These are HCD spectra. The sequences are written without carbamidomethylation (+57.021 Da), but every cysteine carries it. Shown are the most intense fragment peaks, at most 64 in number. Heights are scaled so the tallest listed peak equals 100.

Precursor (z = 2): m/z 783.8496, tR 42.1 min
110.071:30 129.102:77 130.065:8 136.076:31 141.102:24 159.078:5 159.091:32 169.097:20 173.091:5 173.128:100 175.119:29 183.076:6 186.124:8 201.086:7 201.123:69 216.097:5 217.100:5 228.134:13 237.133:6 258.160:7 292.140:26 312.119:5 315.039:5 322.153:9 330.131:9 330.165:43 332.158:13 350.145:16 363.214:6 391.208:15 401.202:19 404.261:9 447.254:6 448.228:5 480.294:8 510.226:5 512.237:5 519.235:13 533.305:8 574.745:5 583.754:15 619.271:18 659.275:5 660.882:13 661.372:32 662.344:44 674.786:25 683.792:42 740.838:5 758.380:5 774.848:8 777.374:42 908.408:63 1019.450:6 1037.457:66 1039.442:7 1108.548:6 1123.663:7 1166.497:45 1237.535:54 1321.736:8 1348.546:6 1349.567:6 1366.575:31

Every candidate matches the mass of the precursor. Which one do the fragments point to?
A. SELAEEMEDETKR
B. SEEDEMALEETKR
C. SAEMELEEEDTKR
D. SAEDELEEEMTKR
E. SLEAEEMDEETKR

The answer is E.

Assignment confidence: 99%
Assigned peaks: 173.128 a2, 201.123 b2, 1037.457 y8, 908.408 y7, 1237.535 y10, 1166.497 y9, 662.344 y5, 330.165 b3, 683.792 y11²⁺, 777.374 y6, 1366.575 y11, 175.119 y1, 674.786 y11-H2O²⁺, 401.202 b4, 619.271 y10²⁺, 583.754 y9²⁺, 519.235 y8²⁺, 404.261 y3, 330.131 int EAE, 774.848 prec-H2O²⁺, 533.305 y4, 201.086 int EA, 1019.450 y8-H2O, 183.076 int EA-H2O, 510.226 y8-H2O²⁺, 512.237 b5-H2O, 312.119 int EAE-H2O, 574.745 y9-H2O²⁺, 173.091 int EA-CO